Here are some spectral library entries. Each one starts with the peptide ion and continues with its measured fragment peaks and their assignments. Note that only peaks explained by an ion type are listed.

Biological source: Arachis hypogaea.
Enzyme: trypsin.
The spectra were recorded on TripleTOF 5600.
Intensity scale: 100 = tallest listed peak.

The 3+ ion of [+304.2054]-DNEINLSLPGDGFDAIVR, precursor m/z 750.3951
663.320 (100.0) (b3)
777.431 (59.4) (y7)
458.301 (40.0) (y4)
949.473 (39.7) (y9)
890.443 (39.2) (b5)
420.233 (36.6) (b1)
175.117 (25.6) (y1)
534.274 (23.5) (b2)
776.411 (23.1) (b4)
1072.548 (18.6) (b7-H2O)
635.322 (13.6) (a3)
1046.525 (13.1) (y10)
270.110 (10.0) (internal PGD)
1003.534 (7.9) (b6)
573.336 (7.7) (y5)
892.463 (7.5) (y8)
327.130 (7.2) (internal PGDG)
Chance of being right: 99%

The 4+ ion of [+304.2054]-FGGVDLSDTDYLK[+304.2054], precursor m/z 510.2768
451.315 (100.0) (y1)
136.075 (95.5) (Imm-Y)
566.327 (53.1) (b3)
780.417 (47.1) (b5)
564.397 (30.6) (y2)
452.284 (28.3) (b1)
424.285 (16.6) (a1)
665.404 (15.7) (b4)
538.327 (14.8) (a3)
316.150 (12.1) (internal DLS)
893.514 (11.9) (b6)
980.536 (10.0) (b7)
Chance of being right: 99%